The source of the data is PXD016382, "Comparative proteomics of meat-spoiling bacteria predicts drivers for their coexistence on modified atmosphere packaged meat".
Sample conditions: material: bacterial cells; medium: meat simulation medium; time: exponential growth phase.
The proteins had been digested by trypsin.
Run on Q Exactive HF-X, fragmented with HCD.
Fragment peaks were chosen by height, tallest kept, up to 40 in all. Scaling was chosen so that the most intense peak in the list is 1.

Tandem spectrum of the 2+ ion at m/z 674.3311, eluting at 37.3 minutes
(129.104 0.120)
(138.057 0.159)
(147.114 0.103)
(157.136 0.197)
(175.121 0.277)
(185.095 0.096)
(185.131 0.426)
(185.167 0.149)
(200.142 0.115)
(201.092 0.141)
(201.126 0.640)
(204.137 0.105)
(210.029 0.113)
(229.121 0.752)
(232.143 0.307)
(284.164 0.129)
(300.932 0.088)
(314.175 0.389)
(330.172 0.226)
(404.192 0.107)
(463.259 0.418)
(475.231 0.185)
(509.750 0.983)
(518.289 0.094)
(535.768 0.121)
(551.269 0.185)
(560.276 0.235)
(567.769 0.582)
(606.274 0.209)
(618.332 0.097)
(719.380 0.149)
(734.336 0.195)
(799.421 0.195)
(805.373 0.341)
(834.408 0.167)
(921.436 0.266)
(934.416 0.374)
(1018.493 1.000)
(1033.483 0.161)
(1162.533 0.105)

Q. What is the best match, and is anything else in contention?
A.
1) DLTPSDTSQLDR, 99%

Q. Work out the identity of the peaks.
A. y9 1018.493 | y9 2+ 509.750 | b2 229.121 | a2 201.126 | y1 175.121 | y8 921.436 | y10 2+ 560.276 | b3 330.172 | y10-H2O 2+ 551.269 | y7 834.408 | y6 719.380 | y5 618.332 | internal PS 185.095
Probably mixed in: IAEVEAQMAGDGR (2+, m/z 673.83): b2 185.131 | y2 232.143 | b3 314.175 | y4 404.192 | y5 475.231 | y6 606.274 | y7 734.336 | y8 805.373 | y9 934.416 | y10 1033.483 | y11 1162.533